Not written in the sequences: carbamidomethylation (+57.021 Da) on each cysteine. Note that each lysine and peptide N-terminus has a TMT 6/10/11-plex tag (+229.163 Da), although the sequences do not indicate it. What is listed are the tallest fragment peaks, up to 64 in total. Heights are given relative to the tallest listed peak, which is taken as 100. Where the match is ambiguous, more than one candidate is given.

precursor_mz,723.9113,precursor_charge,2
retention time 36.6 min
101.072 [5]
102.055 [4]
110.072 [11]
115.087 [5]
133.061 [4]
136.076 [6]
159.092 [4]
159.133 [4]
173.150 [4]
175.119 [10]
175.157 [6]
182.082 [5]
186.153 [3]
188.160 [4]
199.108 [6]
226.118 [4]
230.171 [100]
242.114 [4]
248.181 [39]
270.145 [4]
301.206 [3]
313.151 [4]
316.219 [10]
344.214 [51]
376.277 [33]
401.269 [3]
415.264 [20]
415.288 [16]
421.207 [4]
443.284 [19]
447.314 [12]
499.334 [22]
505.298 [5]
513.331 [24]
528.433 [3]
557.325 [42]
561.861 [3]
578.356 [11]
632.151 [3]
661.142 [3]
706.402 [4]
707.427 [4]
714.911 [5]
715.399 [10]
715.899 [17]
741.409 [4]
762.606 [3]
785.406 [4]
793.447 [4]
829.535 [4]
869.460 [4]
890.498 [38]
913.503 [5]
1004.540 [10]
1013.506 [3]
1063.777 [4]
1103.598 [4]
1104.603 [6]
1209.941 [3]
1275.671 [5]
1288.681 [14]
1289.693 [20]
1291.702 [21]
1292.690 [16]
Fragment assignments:
ion	m/z
y1	376.277
y2	447.314
y3	578.356
y5	793.447
y6	890.498
y7	1004.540
y8	1103.598
b1	344.214
b2	443.284
b3	557.325
b5	741.409
b6	869.460
a1	316.219
a2	415.288
precursor-18^2+	714.911
precursor-17^2+	715.399
int PSQ	313.151
Q immonium	101.072
intact tag	230.171
precursor-17^2+ isotope	715.899
Likeliest peptide: NVNPSQMAK
Probability correct: 0.99
PTMs: only the fixed ones
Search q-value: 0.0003
Protein: Signal recognition particle 54 kDa protein (SRP54, I3K119)
Protein positions: 449-457
Species: Oreochromis niloticus

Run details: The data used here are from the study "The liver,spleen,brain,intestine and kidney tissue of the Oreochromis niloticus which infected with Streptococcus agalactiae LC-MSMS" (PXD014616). Source organism: Oreochromis niloticus niloticus. Digested with trypsin. Acquired on Q Exactive with HCD.